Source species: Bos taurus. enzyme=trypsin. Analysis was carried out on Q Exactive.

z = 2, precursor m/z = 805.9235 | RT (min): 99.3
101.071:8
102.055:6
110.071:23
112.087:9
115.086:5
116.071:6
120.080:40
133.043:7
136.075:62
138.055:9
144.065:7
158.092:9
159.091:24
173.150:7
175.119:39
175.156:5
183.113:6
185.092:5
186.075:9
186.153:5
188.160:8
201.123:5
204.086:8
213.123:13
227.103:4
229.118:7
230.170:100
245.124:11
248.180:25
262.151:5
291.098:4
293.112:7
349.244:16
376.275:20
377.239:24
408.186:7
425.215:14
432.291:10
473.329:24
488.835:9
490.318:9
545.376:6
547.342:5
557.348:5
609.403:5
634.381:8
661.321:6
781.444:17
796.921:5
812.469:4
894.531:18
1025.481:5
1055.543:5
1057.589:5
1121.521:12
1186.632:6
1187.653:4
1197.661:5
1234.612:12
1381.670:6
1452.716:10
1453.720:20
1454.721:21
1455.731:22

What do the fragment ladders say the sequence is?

The neutral mass of the precursor (m/z 805.9235, 2+) is 1609.832 Da.

From a start of water plus a proton (19.018), the y ions read from the C-terminal end:
y1 175.119: +156.101 = R
y2 262.151: +87.032 = S
y3 425.215: +163.064 = Y
y 1121.521: +696.306 = residues not identified by this step
y 1234.612: +113.091 = L/I
Between the last y ion and the whole peptide (MH+): 376.23 = F with the terminal +229.16

The b-ion series, read from the N-terminus, with a start of 1.007 (one proton):
b1 377.239: +376.232 = F with the terminal +229.16
b2 490.318: +113.079 = L/I
b3 547.342: +57.024 = G
b4 634.381: +87.039 = S
b5 781.444: +147.063 = F
b6 894.531: +113.087 = L/I
b7 1057.589: +163.058 = Y
b8 1186.632: +129.043 = E
Last b ion to MH+ minus water: 406.20 = residues not identified by this step

matched_peptide = (tmt)-FLGSFLYEYSR; calculated_mass = 1609.834 Da. Caveat: nothing in these steps tells L from I.

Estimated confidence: 99%
Annotation: 102.055 [immonium E], 112.087 [immonium R-NH3], 120.080 [immonium F], 136.075 [immonium Y], 158.092 [y1-NH3], 175.119 [y1], 230.170 [intact tag], 245.124 [y2-NH3], 262.151 [y2], 349.244 [a1], 377.239 [b1], 408.186 [y3-NH3], 425.215 [y3], 490.318 [b2], 547.342 [b3], 634.381 [b4], 781.444 [b5], 796.921 [precursor-H2O^2], 894.531 [b6], 1057.589 [b7], 1121.521 [y9], 1186.632 [b8], 1234.612 [y10]